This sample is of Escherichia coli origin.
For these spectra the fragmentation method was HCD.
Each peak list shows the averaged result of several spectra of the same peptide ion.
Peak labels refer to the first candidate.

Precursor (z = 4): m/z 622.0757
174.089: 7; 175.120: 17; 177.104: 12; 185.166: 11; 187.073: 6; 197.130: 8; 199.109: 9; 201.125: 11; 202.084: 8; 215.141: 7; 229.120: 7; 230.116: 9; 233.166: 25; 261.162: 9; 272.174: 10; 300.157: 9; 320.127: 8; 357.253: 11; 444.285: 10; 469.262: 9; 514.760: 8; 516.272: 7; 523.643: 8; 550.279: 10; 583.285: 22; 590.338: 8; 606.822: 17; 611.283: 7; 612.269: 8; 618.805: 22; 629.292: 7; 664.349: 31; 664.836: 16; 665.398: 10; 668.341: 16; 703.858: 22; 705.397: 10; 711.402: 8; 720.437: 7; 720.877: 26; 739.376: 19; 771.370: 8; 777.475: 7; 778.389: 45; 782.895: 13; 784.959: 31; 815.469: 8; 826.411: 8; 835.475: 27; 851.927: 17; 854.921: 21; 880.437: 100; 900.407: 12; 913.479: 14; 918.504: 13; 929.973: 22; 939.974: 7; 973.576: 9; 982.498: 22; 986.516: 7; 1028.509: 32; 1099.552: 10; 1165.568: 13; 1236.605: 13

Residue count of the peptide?
Length: 23 residues.

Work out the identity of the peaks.
y1 +R at 175.120 | y3 +FF at 469.262 | y5 +NK at 711.402 | y7 +AM at 913.479 | y8 +D at 1028.509 | y8++ at 514.760 | y9 +H at 1165.568 | y9++ at 583.285 | y10 +A at 1236.605 | y10++ at 618.805 | y11++ +V at 668.341 | y12++ +A at 703.858 | y13++ +A at 739.376 | y14++ +S at 782.895 | y15++ +S at 826.411 | y16++ +G at 854.921 | y18++ +GL at 939.974 | b7 at 777.475 | b5-NH3 at 590.338 | internal-SAA at 230.116

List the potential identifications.
KIAFFGLGSSAAVAHDAMNKFFR, 99%

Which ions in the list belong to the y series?
y1, y3, y5, y7, y8, y9, y10, y11, y12, y13, y14, y15, y16 and y18.

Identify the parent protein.
HTH-type transcriptional regulator HexR (hexR, P46118), residues 130 to 152.

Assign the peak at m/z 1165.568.
The peak at m/z 1165.568 is y9: the last 9 residues (HDAMNKFFR), charge 1+.